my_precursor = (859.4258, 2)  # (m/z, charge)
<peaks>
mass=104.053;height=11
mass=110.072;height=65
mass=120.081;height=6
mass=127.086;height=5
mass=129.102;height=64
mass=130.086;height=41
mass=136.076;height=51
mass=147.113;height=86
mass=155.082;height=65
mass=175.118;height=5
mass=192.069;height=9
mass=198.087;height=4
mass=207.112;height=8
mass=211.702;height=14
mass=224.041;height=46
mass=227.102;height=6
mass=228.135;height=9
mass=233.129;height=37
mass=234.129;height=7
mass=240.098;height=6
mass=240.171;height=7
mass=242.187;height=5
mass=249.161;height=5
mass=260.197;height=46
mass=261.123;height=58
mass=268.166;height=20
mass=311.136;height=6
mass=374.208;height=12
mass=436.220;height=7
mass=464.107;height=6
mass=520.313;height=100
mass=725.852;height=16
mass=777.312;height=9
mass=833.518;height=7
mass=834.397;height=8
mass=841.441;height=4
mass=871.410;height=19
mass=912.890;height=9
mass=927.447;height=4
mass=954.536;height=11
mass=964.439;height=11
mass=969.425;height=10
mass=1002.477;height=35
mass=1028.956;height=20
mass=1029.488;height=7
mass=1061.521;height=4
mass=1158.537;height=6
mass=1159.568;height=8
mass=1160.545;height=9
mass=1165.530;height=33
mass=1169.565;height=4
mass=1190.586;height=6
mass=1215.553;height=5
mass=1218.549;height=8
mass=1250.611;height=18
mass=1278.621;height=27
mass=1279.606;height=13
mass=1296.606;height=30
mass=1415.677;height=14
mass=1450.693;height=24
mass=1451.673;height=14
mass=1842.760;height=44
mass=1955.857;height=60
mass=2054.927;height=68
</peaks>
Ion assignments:
- y1 +K, 147.113
- y7, 834.397
- y9 +NI, 1061.521
- y10 +E, 1190.586
- y12 +PY, 1450.693
- y12²⁺, 725.852
- b2 +PG, 155.082
- b3 +I, 268.166
- y1-H2O, 129.102
- y1-NH3, 130.086
- a2, 127.086
- a3, 240.171
- internal-IPY, 374.208
- imm. M, 104.053
- imm. Y, 136.076
Proposed peptide: PGIPYENIMVQEAEK
P(correct): 70%
Alternative assignments: anything else (30%)
Precursor neutral mass: 1716.837 Da

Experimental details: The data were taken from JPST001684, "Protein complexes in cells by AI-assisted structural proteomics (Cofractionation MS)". Sample from Bacillus subtilis subsp. subtilis str. 168. The sample: strain: 168. Protease: trypsin. What were the spectra measured on? Q Exactive.